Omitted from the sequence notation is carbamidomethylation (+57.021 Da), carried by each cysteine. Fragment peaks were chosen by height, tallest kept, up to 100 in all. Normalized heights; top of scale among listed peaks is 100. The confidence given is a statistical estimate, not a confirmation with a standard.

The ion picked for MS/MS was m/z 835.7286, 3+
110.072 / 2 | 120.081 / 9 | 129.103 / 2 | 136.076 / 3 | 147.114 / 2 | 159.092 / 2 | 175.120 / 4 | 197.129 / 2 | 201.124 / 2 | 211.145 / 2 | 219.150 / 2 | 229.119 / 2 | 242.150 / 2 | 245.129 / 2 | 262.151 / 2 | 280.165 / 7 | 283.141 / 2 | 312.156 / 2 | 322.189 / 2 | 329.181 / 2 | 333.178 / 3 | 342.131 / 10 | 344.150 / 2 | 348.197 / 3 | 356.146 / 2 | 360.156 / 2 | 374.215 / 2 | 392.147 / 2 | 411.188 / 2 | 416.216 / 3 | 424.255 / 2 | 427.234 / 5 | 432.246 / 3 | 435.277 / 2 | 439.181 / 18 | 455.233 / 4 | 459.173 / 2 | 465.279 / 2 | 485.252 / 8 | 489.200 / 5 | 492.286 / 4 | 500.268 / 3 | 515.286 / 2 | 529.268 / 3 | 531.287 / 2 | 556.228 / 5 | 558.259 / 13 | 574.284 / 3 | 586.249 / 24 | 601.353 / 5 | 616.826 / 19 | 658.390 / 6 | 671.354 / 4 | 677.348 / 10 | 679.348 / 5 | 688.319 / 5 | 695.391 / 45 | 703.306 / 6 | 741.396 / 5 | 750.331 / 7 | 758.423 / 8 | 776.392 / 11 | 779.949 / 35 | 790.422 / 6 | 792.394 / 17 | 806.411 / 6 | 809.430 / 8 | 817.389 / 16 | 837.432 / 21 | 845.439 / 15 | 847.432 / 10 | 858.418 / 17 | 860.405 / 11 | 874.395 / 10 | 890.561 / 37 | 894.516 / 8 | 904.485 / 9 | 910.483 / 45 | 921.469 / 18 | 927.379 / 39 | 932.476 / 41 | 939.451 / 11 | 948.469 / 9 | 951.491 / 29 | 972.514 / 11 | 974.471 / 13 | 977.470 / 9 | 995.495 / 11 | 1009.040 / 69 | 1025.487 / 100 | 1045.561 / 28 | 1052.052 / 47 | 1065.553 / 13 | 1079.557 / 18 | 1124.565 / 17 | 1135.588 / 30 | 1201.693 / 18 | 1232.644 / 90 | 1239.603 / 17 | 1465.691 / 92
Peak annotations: 175.12 (y1); 322.19 (y2); 485.25 (y3); 695.39 (y5); 348.20 (y5^2); 809.43 (y6); 910.48 (y7); 1025.49 (y8); 1124.57 (y9); 1239.60 (y10); 1465.69 (y12); 455.23 (b4); 792.39 (y6-NH3); 280.17 (a3); 427.23 (a4); 342.13 (internal-PDE); 392.15 (internal-DEF); 439.18 (internal-PPDE); 459.17 (internal-EDVD); 489.20 (internal-PDEF); 556.23 (internal-PEDVD); 586.25 (internal-PPDEF); 120.08 (immonium F); 136.08 (immonium Y)
Potential peptides:
  [Gln->pyro-Glu]-QPVFPPDEFPEDVDTNPIYFR (confidence 99%)
Chemical formula: C118H161N25O36
Mass error: +4.1 ppm
Cleavages seen: 11 of 20
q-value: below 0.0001
Protein match: Rhoptry protein ROP2A (BN1205_030050, B9QMZ2)
Species: Toxoplasma gondii

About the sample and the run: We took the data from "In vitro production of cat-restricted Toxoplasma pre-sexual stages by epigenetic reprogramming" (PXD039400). Species listed for the study: Homo sapiens and Toxoplasma gondii RH. The sample: strain: RH AP2XII-1 mAID / AP2XI-2 mAID; material: infected human foreskin fibroblast cells; genotype: AP2XII-1 and AP2XI-2 conditional double knockdown (auxin-inducible degron); treatment: indole-3-acetic acid (AP2 depletion); time: 48 h; medium: DMEM with 10% fetal bovine serum. The proteins underwent trypsin digestion. Instrument of acquisition: Q Exactive HF.